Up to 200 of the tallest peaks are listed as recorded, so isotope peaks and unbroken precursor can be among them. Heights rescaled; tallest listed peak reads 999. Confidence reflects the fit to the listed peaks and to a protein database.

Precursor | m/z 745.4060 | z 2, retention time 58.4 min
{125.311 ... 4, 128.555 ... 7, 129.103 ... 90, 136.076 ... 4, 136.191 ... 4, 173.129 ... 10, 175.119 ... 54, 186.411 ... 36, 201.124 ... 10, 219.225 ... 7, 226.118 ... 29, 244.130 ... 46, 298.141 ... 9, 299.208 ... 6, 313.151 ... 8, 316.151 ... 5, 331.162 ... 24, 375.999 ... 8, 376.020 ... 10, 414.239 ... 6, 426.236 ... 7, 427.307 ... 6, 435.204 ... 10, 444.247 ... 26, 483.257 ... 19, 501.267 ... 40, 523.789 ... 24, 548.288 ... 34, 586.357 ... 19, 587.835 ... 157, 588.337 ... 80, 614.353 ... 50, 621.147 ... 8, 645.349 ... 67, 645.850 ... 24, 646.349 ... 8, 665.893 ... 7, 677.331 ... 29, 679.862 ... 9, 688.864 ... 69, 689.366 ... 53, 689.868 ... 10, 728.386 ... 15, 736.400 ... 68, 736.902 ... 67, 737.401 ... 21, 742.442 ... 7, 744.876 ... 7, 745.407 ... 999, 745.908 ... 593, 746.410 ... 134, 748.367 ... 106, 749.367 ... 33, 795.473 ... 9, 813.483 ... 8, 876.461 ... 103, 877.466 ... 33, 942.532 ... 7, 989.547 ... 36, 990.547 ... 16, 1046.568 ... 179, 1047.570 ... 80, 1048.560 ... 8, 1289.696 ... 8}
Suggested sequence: LSDKGLKAELMER (confidence 99%)
PTMs: none | Theoretical neutral mass: 1488.7970 Da | Explained intensity: 93% | Cleavages seen: 11 of 12 | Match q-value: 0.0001 | Protein: Heterogeneous nuclear ribonucleoprotein U (HNRNPU, Q00839) | Protein positions: 25-37 | Neutral mass: 1488.797 Da | Order not shown by the fragments: M11-E12
Fragment assignments: 173.129 a2, 175.119 y1, 201.124 b2, 244.130 internal DK, 298.141 b3-18, 299.208 internal KGL, 313.151 internal SDK-18, 316.151 b3, 331.162 internal SDK, 426.236 b4-18, 427.307 internal KGLK, 435.204 y3, 444.247 b4, 483.257 b5-18, 501.267 b5, 523.789 y9^2, 548.288 y4, 586.357 a6, 587.835 y10^2, 588.337 y10^2 iso1, 614.353 b6, 645.349 y11^2, 645.850 y11^2 iso1, 646.349 y11^2 iso2, 677.331 y5, 679.862 y12-18^2, 688.864 y12^2, 689.366 y12^2 iso1, 689.868 y12^2 iso2, 736.400 precursor-18^2, 736.902 precursor-18^2 iso1, 737.401 precursor-18^2 iso2, 742.442 b7, 745.407 precursor^2, 745.908 precursor^2 iso1, 746.410 precursor^2 iso2, 748.367 y6, 749.367 y6 iso1, 795.473 b8-18, 813.483 b8, 876.461 y7, 877.466 y7 iso1, 942.532 b9, 989.547 y8, 990.547 y8 iso1, 1046.568 y9, 1047.570 y9 iso1, 1289.696 y11

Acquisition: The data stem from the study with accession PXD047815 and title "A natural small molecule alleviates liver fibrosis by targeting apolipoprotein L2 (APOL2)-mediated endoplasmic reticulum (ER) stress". Source organism: Homo sapiens. Recorded for this sample: strain: LX-2; material: cell lysate; treatment: TGF-β1. Proteolysis was carried out with trypsin. The measurements used Q Exactive as the mass spectrometer and HCD for fragmentation.